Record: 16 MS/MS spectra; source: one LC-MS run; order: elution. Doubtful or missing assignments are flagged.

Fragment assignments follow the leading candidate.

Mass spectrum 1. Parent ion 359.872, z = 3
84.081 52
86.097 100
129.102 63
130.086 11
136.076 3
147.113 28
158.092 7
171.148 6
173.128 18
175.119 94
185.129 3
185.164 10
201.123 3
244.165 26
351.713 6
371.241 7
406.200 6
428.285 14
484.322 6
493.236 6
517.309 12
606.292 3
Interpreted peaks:
175.119  y1
406.200  y4
493.236  y5
371.241  b3
484.322  b4
158.092  y1-NH3
86.097  L/I immonium
Candidate: RITLTSSGSR 90%
Calculated monoisotopic mass: 1076.5938 Da
Bonds covered: 5 of 9
Protein match: Putative glucose-6-phosphate 1-epimerase (PP_5332, Q88C51)
Location: 231-240
Precursor neutral mass: 1076.594 Da

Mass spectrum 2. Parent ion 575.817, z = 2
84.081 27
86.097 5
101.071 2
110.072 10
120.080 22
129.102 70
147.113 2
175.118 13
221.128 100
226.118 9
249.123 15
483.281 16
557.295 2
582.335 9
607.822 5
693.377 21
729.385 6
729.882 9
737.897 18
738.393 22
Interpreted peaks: -
Candidate: no reliable match
Precursor neutral mass: 1149.619 Da

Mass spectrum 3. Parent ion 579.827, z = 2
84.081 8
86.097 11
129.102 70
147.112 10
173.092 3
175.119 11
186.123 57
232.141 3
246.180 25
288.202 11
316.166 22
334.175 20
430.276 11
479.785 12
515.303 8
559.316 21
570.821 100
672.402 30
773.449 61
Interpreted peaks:
175.119  y1
232.141  y2
430.276  y4
559.316  y5
672.402  y6
773.449  y7
479.785  y9²⁺
515.303  y10²⁺
173.092  a2
570.821  prec-H2O²⁺
186.123  internal GK
84.081  K-NH3 immonium
86.097  L/I immonium
Candidate: EAGKTLEVVGR 99%
Calculated monoisotopic mass: 1157.6404 Da
Bonds covered: 8 of 10
Protein match: Triosephosphate isomerase (tpiA, Q88DV4)
Location: 135-145
Precursor neutral mass: 1157.639 Da

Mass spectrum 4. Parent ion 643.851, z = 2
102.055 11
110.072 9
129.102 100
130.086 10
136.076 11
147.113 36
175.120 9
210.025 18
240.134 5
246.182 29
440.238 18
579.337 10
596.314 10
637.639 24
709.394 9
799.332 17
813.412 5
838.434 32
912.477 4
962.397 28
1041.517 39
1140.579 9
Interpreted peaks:
147.113  y1
246.182  y2
579.337  y10²⁺
813.412  b7
912.477  b8
1041.517  b9
1140.579  b10
129.102  y1-H2O
130.086  y1-NH3
102.055  a1
Candidate: EVREEVAVEVK 95%
Calculated monoisotopic mass: 1285.6878 Da
Bonds covered: 5 of 10
Protein match: NAD-capped RNA hydrolase NudC (nudC, Q88FQ8)
Location: 188-198
Precursor neutral mass: 1285.687 Da

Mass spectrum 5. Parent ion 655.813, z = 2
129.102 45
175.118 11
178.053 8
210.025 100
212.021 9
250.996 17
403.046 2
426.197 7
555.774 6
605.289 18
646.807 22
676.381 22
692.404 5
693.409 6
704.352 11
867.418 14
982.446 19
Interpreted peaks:
175.118  y1
605.289  y5
704.352  y6
867.418  y7
982.446  y8
555.774  y9²⁺
426.197  b4-H2O
646.807  prec-H2O²⁺
Candidate: EAKDYVSEVDR 99%
Calculated monoisotopic mass: 1309.6150 Da
Bonds covered: 6 of 10
Protein match: Inositol-1-monophosphatase (suhB, Q88PL2)
Location: 35-45
Precursor neutral mass: 1309.611 Da

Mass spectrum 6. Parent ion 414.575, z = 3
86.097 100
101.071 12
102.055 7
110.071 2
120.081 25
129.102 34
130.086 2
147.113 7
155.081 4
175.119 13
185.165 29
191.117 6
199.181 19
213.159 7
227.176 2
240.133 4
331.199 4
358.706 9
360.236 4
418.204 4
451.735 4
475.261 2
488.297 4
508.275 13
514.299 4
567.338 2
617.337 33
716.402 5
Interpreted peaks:
147.113  y1
331.199  y3
451.735  y9²⁺
508.275  y10²⁺
227.176  b2
129.102  y1-H2O
130.086  y1-NH3
199.181  a2
86.097  L/I immonium
102.055  E immonium
Candidate: LLLGDKAAEPSK 85%
Calculated monoisotopic mass: 1240.7027 Da
Bonds covered: 4 of 11
Protein match: Riboflavin synthase (ribE, Q88QH8)
Location: 193-204
Precursor neutral mass: 1240.703 Da

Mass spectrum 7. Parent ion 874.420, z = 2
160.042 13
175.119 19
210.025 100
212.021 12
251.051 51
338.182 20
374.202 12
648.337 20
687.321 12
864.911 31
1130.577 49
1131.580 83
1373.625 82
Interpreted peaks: -
Candidate: no confident match
Precursor neutral mass: 1746.825 Da

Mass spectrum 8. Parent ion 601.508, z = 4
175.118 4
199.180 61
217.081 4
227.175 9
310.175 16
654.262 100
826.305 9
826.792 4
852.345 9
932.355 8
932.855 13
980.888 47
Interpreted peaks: -
Candidate: unknown
Precursor neutral mass: 2402.003 Da

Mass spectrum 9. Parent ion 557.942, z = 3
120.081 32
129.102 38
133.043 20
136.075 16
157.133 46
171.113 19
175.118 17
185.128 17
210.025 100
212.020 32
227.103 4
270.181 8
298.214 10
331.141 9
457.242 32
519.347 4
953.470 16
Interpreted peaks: -
Candidate: unknown
Precursor neutral mass: 1670.804 Da

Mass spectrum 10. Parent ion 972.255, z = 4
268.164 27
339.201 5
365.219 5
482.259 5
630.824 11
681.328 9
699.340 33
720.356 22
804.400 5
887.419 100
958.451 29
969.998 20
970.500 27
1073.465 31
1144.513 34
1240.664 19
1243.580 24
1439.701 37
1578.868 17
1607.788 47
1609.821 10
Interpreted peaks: -
Candidate: not identified
Precursor neutral mass: 3884.991 Da

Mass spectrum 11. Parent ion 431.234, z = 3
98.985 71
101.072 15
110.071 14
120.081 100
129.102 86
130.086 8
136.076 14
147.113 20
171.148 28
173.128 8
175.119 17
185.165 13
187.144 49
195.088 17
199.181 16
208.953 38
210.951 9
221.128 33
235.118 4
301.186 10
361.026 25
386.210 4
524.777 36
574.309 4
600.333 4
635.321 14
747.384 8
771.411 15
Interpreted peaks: -
Candidate: no reliable match
Precursor neutral mass: 1290.680 Da

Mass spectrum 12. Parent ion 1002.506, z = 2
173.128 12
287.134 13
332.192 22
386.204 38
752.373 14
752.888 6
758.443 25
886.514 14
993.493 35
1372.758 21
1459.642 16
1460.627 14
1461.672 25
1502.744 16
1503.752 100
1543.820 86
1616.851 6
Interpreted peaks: -
Candidate: no peptide assigned
Precursor neutral mass: 2002.997 Da

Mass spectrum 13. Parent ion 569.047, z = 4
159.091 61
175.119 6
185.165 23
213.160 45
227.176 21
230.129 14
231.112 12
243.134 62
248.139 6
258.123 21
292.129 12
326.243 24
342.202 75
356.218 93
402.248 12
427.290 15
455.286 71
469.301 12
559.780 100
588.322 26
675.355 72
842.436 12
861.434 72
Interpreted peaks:
175.119  y1
402.248  y3
675.355  y6
243.134  b2
356.218  b3
469.301  b4
Candidate: LELLRNENVM[+15.9949]EQLAAMINR 70%
Precursor neutral mass: 2272.159 Da

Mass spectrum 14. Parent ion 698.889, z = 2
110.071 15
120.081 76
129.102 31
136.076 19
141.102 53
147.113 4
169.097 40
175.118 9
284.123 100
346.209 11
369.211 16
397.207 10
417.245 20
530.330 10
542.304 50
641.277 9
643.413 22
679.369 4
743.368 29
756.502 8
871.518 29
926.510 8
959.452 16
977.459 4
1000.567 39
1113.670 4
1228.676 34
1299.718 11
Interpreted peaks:
147.113  y1
346.209  y4
417.245  y5
530.330  y6
643.413  y7
756.502  y8
871.518  y9
1000.567  y10
1228.676  y12
1299.718  y13
169.097  b2
284.123  b3
397.207  b4
641.277  b6
129.102  y1-H2O
141.102  a2
369.211  a4
Candidate: PADLEDILLAGAAK 90%
Calculated monoisotopic mass: 1395.7609 Da
Bonds covered: 11 of 13
Precursor neutral mass: 1395.763 Da

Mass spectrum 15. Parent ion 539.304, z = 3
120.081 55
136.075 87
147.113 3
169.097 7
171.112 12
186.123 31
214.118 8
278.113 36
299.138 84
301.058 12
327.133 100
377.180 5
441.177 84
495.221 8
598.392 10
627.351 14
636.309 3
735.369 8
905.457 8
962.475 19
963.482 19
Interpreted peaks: -
Candidate: no reliable match
Precursor neutral mass: 1614.890 Da

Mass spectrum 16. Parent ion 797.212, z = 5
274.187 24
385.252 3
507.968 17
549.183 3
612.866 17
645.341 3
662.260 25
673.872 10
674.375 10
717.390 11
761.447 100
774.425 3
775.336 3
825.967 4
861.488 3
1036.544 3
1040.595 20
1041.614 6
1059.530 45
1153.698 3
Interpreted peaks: -
Candidate: no confident match
Precursor neutral mass: 3981.024 Da

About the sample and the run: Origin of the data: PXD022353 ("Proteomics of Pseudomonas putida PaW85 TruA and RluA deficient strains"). Species: Pseudomonas putida KT2440. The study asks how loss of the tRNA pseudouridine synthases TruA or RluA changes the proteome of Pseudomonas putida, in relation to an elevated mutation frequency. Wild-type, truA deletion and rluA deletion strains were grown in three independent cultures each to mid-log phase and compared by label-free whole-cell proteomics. Recorded for this sample: strain: PaW85 (KT2440 isogenic); material: whole cells; genotype: wild type; medium: M9 glucose + casamino acids; time: mid-log phase. Protease for the digest: trypsin. Spectrometer: LTQ Orbitrap XL.